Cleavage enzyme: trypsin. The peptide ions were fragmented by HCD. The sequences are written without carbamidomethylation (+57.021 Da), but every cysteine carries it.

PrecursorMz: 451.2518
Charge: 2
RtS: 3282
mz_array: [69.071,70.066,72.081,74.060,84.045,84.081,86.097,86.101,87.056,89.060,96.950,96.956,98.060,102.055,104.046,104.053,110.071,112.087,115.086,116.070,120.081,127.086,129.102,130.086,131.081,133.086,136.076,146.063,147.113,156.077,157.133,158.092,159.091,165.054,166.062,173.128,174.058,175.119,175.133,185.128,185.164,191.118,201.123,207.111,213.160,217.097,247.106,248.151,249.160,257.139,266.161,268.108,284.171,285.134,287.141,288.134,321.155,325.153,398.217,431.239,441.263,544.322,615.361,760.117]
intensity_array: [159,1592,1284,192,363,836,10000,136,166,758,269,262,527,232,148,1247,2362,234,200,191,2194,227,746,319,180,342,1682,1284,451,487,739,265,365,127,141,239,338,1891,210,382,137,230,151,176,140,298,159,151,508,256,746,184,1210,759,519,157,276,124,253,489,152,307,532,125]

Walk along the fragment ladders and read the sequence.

The precursor has m/z 451.2518 and charge 2+, which gives a neutral mass of 900.489 Da.

y series, reading in from the C-terminus, initial value water plus a proton (19.018):
y1 147.113: +128.095 = K
y2 284.171: +137.058 = H
y3 431.239: +147.068 = F
y4 544.322: +113.083 = L/I
y5 615.361: +71.039 = A
Between the last y ion and the whole peptide (MH+): 286.14 = a gap, not read here

In the b series, reading runs from the N-terminus and begins at a proton (1.007):
b1 174.058: +173.051 = M with the terminal +42.01
b2 287.141: +113.083 = L/I

The matched sequence, [Acetyl]-MLAIFHK, has a theoretical mass of 900.489 Da. Note that the steps do not separate L from I.

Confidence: very strong
Matched peaks:
147.113,y1 +K
284.171,y2 +H
431.239,y3 +F
544.322,y4 +I
615.361,y5 +A
174.058,b1 +[Acetyl]-M
287.141,b2 +L
129.102,y1-H2O
130.086,y1-NH3
266.161,y2-H2O
146.063,a1
157.133,internal-LA-CO
185.128,internal-LA
257.139,internal-FH-CO
285.134,internal-FH
398.217,internal-IFH
84.081,immonium K-NH3
86.097,immonium L/I
104.053,immonium M
110.071,immonium H
120.081,immonium F